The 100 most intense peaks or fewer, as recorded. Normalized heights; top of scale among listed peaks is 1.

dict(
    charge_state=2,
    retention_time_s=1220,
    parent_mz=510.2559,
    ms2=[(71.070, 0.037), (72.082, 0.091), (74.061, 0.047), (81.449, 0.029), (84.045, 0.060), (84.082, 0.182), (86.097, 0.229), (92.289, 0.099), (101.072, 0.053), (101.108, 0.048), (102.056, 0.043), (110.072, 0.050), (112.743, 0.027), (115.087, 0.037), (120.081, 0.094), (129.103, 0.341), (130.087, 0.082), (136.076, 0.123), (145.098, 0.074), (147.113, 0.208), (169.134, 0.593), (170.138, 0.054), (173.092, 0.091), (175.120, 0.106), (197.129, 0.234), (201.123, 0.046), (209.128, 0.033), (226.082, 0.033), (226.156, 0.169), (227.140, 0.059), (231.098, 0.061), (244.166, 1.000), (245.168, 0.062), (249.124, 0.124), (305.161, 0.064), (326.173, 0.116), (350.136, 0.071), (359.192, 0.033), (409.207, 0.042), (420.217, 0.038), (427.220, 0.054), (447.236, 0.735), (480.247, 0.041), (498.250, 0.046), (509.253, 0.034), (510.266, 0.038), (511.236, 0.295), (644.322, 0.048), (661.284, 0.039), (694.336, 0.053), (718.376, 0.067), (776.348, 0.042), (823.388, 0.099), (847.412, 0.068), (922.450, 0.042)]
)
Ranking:
1) PVETAYDPK [very high]
Modified residues: none; Elemental formula: C46H70N10O16; Calculated mass: 1018.4971 Da; Error: +0.1 ppm; Explained intensity: 64%; Cleavages seen: 8 of 8; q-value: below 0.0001; Protein's organism: Gibberella zeae; Observed mass: 1018.497 Da
Matched peaks: y(1) 147.113, y(2) 244.166, y(3) 359.192, y(6) 694.336, y(7) 823.388, y(8) 922.450, b(2) 197.129, b(3) 326.173, b(4) 427.220, b(5) 498.250, b(7) 776.348, y(1)-H2O 129.103, y(1)-NH3 130.087, y(2)-H2O 226.156, y(2)-NH3 227.140, b(4)-H2O 409.207, b(5)-H2O 480.247, a(2) 169.134, internal TA-CO 145.098, internal TA 173.092, internal ET 231.098, internal AYD 350.136, immonium V 72.082, immonium T 74.061, immonium E-H2O 84.045, immonium K-NH3 84.082, immonium K 101.108, immonium E 102.056, immonium Y 136.076, a(2) iso1 170.138, y(2) iso1 245.168

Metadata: Sample: Fusarium graminearum. Stress granule-enriched fraction separated by SDS-PAGE; bands excised and trypsin digested; EASY-nLC-1000 with PepMap C18, 90 min gradient; Q Exactive, positive mode, data-dependent top-10 HCD. Conditions of this sample: extract: stress granule-enriched fraction. Digested with trypsin. Measured on Q Exactive.